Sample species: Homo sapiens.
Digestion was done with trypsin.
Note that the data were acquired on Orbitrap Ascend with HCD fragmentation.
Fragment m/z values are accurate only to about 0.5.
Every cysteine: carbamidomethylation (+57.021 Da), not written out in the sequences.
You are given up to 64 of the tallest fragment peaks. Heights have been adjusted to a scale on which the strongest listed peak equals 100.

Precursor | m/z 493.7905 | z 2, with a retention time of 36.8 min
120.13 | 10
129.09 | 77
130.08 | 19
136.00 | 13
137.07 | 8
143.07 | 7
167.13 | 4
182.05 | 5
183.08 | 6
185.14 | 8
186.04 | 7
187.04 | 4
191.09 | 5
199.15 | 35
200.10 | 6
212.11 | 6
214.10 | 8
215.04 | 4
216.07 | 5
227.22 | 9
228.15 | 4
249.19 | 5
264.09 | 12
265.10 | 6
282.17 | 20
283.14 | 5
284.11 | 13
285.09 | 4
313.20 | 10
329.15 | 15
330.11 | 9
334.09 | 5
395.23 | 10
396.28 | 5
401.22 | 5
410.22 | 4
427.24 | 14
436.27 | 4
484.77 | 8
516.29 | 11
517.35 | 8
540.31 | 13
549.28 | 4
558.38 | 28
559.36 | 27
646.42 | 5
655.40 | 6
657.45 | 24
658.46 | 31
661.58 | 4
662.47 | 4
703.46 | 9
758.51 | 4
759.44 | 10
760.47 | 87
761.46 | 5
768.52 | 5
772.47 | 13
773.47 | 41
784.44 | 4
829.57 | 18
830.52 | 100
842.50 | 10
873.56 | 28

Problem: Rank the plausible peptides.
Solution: ILGYINTGK[+8.0142] [99%]

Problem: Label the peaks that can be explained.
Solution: immonium Y 136.00 | a2 199.15 | y2 212.11 | y4^2+ 214.10 | b2 227.22 | b3 284.11 | y3 313.20 | y4-NH3 410.22 | y4 427.24 | p-H2O^2+ 484.77 | y5 540.31 | a6 646.42 | b6-NH3 657.45 | y6 703.46 | y7 760.47 | y7 M+1 761.46 | y8 873.56

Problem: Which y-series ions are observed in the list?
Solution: y2, y3, y4, y5, y6, y7 and y8.

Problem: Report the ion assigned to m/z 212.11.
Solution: What appears at m/z 212.11 is y2, namely the last 2 residues (GK), charge 1+.

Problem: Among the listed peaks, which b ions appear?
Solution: b2 and b3.

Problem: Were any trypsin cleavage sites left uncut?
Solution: It has none.